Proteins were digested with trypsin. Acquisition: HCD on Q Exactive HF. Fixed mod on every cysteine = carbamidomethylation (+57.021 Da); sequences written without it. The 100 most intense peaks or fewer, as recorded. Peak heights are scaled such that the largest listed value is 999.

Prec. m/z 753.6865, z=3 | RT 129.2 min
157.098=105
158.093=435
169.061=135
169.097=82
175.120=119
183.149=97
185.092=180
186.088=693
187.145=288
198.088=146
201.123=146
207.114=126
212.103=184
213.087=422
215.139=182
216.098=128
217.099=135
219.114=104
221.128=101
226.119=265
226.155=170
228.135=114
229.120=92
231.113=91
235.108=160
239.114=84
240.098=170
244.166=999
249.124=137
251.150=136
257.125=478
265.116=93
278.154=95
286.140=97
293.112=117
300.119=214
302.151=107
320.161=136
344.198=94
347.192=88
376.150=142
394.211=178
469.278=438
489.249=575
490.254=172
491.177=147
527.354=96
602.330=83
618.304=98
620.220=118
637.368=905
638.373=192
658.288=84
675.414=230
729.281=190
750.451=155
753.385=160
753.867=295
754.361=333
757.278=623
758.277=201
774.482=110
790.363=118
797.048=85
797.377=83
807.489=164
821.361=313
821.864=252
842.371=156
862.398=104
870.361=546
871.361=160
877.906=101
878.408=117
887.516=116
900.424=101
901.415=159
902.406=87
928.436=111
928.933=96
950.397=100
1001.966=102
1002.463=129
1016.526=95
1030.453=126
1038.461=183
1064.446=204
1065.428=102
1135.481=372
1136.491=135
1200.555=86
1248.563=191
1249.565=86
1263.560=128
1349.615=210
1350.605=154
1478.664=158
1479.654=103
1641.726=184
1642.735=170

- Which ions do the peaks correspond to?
  347.192 -> y3 +AEK, 790.363 -> y7, 950.397 -> y8 +C, 1064.446 -> y9 +N, 1135.481 -> y10 +A, 1248.563 -> y11 +L, 1349.615 -> y12 +T, 1478.664 -> y13 +E, 821.361 -> y14²⁺ +Y, 877.906 -> y15²⁺ +I, 928.436 -> y16²⁺ +T, 1001.966 -> y17²⁺ +F, 186.088 -> b2 +NA, 257.125 -> b3 +A, 1641.726 -> b15, 169.061 -> b2-NH3, 239.114 -> b3-H2O, 240.098 -> b3-NH3, 158.093 -> a2, 302.151 -> internal AFT-H2O, 320.161 -> internal AFT, 821.864 -> y14²⁺ iso1, 878.408 -> y15²⁺ iso1, 928.933 -> y16²⁺ iso1, 1002.463 -> y17²⁺ iso1, 1136.491 -> y10 iso1, 1249.565 -> y11 iso1, 1642.735 -> b15 iso1

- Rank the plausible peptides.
  NAAFTIYETLANCGDRDAEK [confident, 99%]

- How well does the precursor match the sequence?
  Calculation gives m/z 753.6831, hence an error of +4.6 ppm.

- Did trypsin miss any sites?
  The enzyme failed to cut after R16, giving a count of 1.